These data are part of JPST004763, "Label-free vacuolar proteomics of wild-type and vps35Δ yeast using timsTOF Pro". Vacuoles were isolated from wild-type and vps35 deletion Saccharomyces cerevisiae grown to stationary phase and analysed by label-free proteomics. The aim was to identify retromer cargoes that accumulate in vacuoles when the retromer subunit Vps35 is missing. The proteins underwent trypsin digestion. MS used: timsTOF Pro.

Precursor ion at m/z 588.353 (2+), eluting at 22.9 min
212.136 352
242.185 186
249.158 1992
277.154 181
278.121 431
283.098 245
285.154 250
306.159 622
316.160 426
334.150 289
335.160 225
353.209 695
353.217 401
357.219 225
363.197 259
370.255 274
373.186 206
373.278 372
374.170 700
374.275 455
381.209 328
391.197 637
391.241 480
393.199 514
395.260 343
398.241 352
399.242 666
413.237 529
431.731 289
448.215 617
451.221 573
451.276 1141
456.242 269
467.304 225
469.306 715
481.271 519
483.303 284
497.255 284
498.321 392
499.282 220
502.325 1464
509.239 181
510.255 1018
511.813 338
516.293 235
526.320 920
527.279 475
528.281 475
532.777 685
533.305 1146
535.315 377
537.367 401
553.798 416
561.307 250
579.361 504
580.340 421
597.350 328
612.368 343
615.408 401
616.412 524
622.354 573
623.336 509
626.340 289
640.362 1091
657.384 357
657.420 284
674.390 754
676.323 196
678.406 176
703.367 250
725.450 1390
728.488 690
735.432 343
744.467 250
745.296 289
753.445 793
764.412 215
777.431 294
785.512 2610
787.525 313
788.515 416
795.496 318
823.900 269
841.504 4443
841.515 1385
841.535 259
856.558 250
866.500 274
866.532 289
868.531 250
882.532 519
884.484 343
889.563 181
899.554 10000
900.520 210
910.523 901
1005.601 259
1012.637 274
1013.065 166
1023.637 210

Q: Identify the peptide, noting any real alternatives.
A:
1) YINGLIELIK (99%)

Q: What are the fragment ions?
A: y2-H2O 242.185; a2 249.158; b2 277.154; int ING 285.154; a3 363.197; b3-H2O 373.186; y3 373.278; b3-NH3 374.170; b3 391.197; int INGL 398.241; int GLIE 413.237; b4 448.215; y4 502.325; a5 533.305; b5 561.307; y5 615.408; b6 674.390; y6 728.488; y7 785.512; y8-NH3 882.532; y8 899.554; y9 1012.637

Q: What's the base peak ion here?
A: m/z 899.554 corresponds to y8, i.e. the last 8 residues (NGLIELIK), charge 1+.

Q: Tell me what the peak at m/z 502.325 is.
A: m/z 502.325 is due to y4, that is, the last 4 residues (ELIK), charge 1+.

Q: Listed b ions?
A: b2, b3, b4, b5 and b6.

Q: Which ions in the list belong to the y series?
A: y3, y4, y5, y6, y7, y8 and y9.